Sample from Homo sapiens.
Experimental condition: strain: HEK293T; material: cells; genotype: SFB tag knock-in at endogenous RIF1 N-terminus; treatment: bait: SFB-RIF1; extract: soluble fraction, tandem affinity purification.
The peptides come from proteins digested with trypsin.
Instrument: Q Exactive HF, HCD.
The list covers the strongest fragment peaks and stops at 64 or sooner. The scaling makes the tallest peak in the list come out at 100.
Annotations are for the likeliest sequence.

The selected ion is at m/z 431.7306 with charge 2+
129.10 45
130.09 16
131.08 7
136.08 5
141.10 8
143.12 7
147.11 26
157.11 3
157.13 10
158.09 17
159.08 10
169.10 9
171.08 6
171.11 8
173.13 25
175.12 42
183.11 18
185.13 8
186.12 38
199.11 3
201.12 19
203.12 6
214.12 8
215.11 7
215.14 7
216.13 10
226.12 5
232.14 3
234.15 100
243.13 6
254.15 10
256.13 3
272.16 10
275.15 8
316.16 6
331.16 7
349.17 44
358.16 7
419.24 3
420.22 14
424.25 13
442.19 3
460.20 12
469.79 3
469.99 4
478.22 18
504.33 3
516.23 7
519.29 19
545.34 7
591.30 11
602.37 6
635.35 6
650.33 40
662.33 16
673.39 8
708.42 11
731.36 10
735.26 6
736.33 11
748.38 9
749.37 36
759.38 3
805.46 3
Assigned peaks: 147.11: y1 +K, 591.30: y5, 662.33: y6 +A, 749.37: y7 +S, 201.12: b2 +LS, 272.16: b3 +A, 129.10: y1-H2O, 130.09: y1-NH3, 731.36: y7-H2O, 183.11: b2-H2O, 254.15: b3-H2O, 173.13: a2
Candidates, best first: {"LSAESLDK": "probable, 85%", "LSAELSDK": "unlikely, 10%"}
Two adjacent residues could be the other way round.
Modifications: none
Monoisotopic mass: 861.4444 Da
Precursor mass error: +2.6 ppm
Matched intensity: 28%
Cleavages seen: 4 of 7
From protein: Putative Polycomb group protein ASXL3 (ASXL3, Q9C0F0)
Position in protein: 1432-1439
Taxon: Homo sapiens
Measured neutral mass: 861.447 Da
Residues whose order the peaks leave open: E4-D7